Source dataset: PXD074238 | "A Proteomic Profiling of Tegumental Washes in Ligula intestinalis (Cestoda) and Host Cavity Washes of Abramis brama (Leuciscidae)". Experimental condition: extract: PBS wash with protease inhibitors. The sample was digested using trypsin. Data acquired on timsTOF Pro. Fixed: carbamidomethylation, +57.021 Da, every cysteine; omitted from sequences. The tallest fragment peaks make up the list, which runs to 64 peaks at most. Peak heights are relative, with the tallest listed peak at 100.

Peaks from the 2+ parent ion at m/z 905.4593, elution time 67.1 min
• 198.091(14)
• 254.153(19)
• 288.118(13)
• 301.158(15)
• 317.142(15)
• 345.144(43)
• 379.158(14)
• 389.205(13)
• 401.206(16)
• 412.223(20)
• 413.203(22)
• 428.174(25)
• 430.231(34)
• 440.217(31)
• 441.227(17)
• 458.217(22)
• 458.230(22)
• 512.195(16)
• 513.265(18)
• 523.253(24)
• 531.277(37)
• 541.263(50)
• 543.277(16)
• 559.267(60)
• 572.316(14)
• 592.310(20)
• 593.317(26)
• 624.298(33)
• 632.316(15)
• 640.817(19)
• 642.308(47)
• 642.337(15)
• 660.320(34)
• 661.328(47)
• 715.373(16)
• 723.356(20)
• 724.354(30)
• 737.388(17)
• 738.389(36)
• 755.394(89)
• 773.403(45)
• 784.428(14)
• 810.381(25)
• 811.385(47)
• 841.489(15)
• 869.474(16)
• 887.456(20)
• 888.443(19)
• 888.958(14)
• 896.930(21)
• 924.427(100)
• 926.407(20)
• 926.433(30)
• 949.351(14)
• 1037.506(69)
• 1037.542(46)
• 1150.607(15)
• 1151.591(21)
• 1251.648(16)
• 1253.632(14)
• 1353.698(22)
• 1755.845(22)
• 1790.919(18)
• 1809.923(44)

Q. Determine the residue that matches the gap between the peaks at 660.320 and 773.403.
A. With a residue mass of 113.084, leucine or isoleucine (L/I) matches the gap of 113.083.

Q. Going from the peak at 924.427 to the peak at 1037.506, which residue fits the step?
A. That is a gap of 113.079, so it matches leucine or isoleucine (L/I) (residue mass 113.084).

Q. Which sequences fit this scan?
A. GTGELTTLLNSMCTAIK
Reliability: near certain
Alternatives: none

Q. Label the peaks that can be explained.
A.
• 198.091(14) b(3)-H2O
• 254.153(19) ?
• 288.118(13) internal TGE
• 301.158(15) ?
• 317.142(15) ?
• 345.144(43) b(4)
• 379.158(14) ?
• 389.205(13) ?
• 401.206(16) internal TGEL
• 412.223(20) ?
• 413.203(22) ?
• 428.174(25) ?
• 430.231(34) a(5)
• 440.217(31) b(5)-H2O
• 441.227(17) ?
• 458.217(22) ?
• 458.230(22) b(5)
• 512.195(16) ?
• 513.265(18) ?
• 523.253(24) ?
• 531.277(37) a(6)
• 541.263(50) b(6)-H2O
• 543.277(16) ?
• 559.267(60) b(6)
• 572.316(14) ?
• 592.310(20) y(5)
• 593.317(26) ?
• 624.298(33) ?
• 632.316(15) ?
• 640.817(19) ?
• 642.308(47) b(7)-H2O
• 642.337(15) ?
• 660.320(34) b(7)
• 661.328(47) ?
• 715.373(16) ?
• 723.356(20) y(6)
• 724.354(30) ?
• 737.388(17) ?
• 738.389(36) ?
• 755.394(89) b(8)-H2O
• 773.403(45) b(8)
• 784.428(14) ?
• 810.381(25) y(7)
• 811.385(47) ?
• 841.489(15) ?
• 869.474(16) ?
• 887.456(20) ?
• 888.443(19) ?
• 888.958(14) ?
• 896.930(21) precursor-NH3++
• 924.427(100) y(8)
• 926.407(20) ?
• 926.433(30) ?
• 949.351(14) ?
• 1037.506(69) y(9)
• 1037.542(46) ?
• 1150.607(15) y(10)
• 1151.591(21) ?
• 1251.648(16) y(11)
• 1253.632(14) ?
• 1353.698(22) ?
• 1755.845(22) ?
• 1790.919(18) ?
• 1809.923(44) ?